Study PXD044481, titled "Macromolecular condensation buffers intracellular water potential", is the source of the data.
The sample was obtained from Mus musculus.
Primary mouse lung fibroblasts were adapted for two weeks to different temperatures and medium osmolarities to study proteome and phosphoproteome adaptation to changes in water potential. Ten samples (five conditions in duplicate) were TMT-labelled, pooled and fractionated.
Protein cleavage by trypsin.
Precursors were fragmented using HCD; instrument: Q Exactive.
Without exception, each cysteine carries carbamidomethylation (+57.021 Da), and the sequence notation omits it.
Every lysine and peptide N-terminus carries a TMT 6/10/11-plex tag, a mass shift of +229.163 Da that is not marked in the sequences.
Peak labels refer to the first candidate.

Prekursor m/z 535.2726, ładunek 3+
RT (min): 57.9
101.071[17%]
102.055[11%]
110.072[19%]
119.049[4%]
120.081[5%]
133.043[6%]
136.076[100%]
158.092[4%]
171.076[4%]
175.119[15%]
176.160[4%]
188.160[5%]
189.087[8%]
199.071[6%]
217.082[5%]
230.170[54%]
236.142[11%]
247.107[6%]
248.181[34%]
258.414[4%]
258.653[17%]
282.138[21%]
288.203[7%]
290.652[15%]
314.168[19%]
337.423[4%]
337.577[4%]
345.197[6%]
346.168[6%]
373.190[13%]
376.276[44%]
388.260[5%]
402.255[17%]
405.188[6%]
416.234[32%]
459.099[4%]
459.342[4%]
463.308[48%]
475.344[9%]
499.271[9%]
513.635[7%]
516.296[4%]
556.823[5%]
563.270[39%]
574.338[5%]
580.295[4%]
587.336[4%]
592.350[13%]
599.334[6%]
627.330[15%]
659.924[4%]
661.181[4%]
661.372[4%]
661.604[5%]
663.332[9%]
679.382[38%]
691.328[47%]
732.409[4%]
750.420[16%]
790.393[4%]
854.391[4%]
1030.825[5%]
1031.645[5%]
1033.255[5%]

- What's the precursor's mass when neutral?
  Neutral mass = 3 × (m/z − 1.00728) = 1602.796 Da.

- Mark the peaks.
  imm. Q 101.071
imm. E 102.055
imm. Y 136.076
int(SE-CO) 189.087
int(SE-H2O) 199.071
int(SE) 217.082
cleaved tag 230.170
b1 345.197
y1 376.276
b2 416.234
y2 463.308
b3-CH4SO 499.271
b3 563.270
y3-H2O 574.338
y3 592.350
b4-CH4SO 627.330
y4-H2O 661.372
a4 663.332
y4 679.382
b4 691.328
y5-H2O 732.409
y5 750.420
b5-CH4SO 790.393
b5 854.391

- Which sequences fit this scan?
  DAM[Oxidation]QYASESK
Conf.: firm

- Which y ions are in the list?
  y1, y2, y3, y4 and y5.